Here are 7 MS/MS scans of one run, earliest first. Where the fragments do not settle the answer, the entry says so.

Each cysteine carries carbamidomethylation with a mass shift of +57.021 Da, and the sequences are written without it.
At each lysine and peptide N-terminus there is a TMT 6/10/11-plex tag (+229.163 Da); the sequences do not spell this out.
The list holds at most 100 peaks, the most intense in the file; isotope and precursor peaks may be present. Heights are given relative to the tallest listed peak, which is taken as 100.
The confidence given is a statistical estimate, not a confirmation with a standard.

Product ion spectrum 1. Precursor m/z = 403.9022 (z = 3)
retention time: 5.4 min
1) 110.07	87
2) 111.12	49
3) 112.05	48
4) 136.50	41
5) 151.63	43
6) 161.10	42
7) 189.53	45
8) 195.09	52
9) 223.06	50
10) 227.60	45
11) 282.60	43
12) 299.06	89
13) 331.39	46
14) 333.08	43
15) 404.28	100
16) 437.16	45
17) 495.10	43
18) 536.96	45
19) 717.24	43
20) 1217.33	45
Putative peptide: MAKDSLS, 60%
Labelled peaks: none

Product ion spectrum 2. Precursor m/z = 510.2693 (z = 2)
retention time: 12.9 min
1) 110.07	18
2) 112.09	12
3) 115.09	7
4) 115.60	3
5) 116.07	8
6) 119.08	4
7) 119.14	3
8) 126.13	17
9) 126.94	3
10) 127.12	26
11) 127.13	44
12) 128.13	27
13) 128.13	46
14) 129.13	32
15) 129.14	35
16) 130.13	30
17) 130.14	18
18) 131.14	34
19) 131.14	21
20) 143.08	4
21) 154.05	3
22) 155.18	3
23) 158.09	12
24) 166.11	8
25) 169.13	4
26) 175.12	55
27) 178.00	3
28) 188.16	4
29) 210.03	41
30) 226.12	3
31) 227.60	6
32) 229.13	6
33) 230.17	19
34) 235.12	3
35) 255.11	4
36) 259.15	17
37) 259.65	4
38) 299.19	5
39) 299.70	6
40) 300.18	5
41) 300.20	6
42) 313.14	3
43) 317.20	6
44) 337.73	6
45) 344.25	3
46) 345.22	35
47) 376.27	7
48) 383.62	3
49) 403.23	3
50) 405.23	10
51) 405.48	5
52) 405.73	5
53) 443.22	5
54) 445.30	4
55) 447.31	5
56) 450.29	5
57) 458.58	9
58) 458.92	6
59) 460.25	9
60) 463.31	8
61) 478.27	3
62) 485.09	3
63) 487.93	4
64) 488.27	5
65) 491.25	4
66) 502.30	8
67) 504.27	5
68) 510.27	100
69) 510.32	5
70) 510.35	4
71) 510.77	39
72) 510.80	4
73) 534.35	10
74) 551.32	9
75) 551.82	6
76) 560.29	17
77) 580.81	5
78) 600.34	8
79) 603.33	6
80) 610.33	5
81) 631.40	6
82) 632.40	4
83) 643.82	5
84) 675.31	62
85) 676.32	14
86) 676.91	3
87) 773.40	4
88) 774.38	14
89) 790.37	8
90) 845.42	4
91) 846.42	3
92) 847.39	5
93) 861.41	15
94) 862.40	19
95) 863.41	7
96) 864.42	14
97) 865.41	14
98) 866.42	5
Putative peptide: SQDDVAR, 45%
Labelled peaks: 112.09 [Imm-R-NH3], 126.13 [tag reporter], 127.12 [tag reporter], 127.13 [tag reporter], 128.13 [tag reporter], 128.13 [tag reporter], 129.13 [tag reporter], 129.14 [tag reporter], 130.13 [tag reporter], 130.14 [tag reporter], 131.14 [tag reporter], 131.14 [tag reporter], 158.09 [y1-NH3], 175.12 [y1], 229.13 [y2-NH3], 230.17 [whole tag], 317.20 [b1], 345.22 [y3], 443.22 [y4-NH3], 460.25 [y4], 510.27 [precursor++], 510.77 [precursor++ isotope], 560.29 [b3], 675.31 [b4], 676.32 [b4 isotope], 774.38 [b5], 845.42 [b6], 846.42 [b6 isotope]

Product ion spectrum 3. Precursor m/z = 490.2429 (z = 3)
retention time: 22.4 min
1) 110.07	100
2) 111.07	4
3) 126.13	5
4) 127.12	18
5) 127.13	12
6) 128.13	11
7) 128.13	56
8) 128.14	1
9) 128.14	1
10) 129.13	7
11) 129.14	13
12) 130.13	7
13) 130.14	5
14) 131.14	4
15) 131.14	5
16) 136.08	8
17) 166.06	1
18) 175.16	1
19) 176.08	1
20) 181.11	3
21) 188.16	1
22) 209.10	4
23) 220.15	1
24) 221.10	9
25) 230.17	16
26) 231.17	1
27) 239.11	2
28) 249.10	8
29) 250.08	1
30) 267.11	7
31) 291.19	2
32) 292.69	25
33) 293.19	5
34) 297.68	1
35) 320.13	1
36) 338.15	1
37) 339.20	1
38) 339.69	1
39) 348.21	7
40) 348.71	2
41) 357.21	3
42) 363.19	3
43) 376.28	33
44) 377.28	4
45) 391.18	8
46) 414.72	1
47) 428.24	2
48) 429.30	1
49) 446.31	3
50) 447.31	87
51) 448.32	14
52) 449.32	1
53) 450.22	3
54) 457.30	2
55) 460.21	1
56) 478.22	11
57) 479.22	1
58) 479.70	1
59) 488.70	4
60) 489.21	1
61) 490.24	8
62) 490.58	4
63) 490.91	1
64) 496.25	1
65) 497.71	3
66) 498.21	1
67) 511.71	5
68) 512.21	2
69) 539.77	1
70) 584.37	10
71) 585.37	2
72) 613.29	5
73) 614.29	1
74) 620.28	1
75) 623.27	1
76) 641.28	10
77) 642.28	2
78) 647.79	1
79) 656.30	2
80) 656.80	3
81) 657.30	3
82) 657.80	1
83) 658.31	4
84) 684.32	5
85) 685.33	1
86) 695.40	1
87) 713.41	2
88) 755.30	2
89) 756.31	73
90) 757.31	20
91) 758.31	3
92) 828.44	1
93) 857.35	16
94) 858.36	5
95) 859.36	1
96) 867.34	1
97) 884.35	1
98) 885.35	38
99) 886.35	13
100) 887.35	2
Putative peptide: not identified

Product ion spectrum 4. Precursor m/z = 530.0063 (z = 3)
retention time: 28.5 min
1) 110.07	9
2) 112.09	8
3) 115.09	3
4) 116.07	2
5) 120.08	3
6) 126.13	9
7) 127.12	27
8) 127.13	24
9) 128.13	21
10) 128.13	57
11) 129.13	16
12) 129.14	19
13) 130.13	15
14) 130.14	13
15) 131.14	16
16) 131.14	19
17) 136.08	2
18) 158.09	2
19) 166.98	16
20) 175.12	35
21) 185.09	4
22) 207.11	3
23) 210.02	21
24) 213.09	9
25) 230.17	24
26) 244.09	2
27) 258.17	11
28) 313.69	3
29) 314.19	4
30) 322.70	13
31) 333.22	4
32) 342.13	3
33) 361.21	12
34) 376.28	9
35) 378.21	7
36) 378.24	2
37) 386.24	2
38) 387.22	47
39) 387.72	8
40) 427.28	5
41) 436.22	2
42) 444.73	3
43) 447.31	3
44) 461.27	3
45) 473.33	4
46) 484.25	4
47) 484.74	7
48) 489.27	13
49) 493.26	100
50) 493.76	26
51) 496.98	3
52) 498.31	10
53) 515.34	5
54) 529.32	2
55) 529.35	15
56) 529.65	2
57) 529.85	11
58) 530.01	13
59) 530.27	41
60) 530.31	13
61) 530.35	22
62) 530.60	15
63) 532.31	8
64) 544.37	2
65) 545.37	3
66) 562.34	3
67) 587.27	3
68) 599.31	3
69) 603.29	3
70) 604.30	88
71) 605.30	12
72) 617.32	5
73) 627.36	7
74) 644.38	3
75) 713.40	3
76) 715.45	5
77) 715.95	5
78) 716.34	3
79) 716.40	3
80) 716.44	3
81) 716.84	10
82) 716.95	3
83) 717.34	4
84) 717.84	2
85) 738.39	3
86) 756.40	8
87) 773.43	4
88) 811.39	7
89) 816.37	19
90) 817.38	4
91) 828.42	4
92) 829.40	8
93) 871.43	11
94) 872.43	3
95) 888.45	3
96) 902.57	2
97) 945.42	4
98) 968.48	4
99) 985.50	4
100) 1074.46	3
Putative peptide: VVSEGGKPK, 70%
Labelled peaks: 126.13 [tag reporter], 127.12 [tag reporter], 127.13 [tag reporter], 128.13 [tag reporter], 128.13 [tag reporter], 129.13 [tag reporter], 129.14 [tag reporter], 130.13 [tag reporter], 130.14 [tag reporter], 131.14 [tag reporter], 131.14 [tag reporter], 230.17 [whole tag], 376.28 [y1], 473.33 [y2], 515.34 [b3], 530.01 [precursor+++], 530.35 [precursor+++ isotope], 644.38 [b4]

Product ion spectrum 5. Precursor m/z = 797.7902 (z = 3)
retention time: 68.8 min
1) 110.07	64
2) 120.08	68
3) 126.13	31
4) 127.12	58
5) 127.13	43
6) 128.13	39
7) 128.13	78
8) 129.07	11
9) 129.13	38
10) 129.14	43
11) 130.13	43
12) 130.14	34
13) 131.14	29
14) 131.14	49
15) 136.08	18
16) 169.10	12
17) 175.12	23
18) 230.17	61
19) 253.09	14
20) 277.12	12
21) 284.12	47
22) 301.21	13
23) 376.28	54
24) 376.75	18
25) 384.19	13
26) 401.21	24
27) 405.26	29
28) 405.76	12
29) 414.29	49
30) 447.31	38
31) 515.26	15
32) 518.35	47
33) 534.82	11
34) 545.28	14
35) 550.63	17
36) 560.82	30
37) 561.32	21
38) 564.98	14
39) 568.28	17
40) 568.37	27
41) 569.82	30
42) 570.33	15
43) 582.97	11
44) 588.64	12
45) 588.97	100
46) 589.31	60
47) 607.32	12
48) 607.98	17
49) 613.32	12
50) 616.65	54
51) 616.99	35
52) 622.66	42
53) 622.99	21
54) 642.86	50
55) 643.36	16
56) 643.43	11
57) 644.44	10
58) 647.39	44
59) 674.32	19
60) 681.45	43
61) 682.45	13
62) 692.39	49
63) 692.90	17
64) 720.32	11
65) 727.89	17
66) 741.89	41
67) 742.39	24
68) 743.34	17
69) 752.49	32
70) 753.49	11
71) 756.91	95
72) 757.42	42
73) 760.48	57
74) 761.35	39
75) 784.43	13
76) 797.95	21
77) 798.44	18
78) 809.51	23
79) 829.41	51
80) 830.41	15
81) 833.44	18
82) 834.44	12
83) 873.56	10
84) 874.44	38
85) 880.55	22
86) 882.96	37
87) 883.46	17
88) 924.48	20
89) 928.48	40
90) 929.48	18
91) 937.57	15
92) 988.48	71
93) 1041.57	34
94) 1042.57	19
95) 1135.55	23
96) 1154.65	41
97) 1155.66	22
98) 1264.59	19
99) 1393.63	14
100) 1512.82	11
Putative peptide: not identified
Part of the spectrum fits: EADESLNFEEQILEAAK (3+), giving 376.28 [y1], 447.31 [y2], 518.35 [y3], 545.28 [b3], 647.39 [y4], 674.32 [b4], 760.48 [y5], 761.35 [b5], 873.56 [y6], 874.44 [b6], 988.48 [b7], 1135.55 [b8], 1264.59 [b9], 1393.63 [b10]

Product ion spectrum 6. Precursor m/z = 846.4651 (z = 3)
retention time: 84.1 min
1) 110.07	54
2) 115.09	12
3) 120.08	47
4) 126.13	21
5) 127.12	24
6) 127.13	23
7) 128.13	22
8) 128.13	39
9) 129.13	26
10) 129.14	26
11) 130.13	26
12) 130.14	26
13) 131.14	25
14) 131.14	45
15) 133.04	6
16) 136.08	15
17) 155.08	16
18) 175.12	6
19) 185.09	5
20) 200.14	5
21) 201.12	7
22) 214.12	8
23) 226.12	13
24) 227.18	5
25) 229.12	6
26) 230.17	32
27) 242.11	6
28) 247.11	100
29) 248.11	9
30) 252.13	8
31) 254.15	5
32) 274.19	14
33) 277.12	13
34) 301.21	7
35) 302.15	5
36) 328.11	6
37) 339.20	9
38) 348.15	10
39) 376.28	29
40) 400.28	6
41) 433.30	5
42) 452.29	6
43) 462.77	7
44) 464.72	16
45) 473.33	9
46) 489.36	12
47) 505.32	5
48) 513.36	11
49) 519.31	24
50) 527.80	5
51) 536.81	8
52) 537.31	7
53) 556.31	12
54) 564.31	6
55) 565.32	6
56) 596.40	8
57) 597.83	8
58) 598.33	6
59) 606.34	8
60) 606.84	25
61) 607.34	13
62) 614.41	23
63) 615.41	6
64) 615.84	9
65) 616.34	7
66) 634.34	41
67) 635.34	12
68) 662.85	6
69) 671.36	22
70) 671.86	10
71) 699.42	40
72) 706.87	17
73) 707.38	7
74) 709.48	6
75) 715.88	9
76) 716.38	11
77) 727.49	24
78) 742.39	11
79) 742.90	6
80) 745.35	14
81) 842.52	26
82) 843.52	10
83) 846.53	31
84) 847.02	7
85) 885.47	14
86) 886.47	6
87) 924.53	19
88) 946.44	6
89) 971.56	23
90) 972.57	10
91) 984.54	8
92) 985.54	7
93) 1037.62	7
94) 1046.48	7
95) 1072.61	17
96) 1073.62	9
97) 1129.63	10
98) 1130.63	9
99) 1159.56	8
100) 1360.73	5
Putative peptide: no reliable match

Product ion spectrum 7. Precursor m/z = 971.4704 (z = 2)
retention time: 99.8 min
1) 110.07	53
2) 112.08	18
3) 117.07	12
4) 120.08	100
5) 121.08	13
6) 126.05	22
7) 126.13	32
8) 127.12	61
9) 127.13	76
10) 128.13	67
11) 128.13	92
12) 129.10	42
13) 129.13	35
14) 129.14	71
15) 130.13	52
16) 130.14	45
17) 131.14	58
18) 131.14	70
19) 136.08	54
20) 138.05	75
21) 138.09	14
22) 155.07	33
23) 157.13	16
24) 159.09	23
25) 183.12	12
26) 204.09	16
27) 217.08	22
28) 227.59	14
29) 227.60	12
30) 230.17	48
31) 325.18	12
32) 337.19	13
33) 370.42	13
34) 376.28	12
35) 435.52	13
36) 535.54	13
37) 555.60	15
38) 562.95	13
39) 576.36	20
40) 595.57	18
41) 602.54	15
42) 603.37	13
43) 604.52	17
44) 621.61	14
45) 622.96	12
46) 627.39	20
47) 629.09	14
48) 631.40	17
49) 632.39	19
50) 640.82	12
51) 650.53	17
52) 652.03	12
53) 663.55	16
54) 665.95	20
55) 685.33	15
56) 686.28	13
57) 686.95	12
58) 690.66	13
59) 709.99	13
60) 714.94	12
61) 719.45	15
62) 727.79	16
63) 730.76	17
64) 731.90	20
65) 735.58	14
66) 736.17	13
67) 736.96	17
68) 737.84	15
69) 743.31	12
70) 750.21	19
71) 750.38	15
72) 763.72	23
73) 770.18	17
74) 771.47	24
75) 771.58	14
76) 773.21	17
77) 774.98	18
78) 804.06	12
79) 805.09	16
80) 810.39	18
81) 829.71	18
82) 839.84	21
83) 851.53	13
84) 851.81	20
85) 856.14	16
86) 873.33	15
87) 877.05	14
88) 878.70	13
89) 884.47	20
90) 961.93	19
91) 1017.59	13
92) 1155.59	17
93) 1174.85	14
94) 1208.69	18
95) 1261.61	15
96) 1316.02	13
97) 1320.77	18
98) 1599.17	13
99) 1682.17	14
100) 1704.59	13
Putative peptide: no reliable match

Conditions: Species sampled: Mus musculus. Experimental condition: strain: C57BL/6N; sex: male and female mixed in TMT set. The peptides come from proteins digested with trypsin. Precursors were fragmented using HCD; instrument: Orbitrap Exploris 240.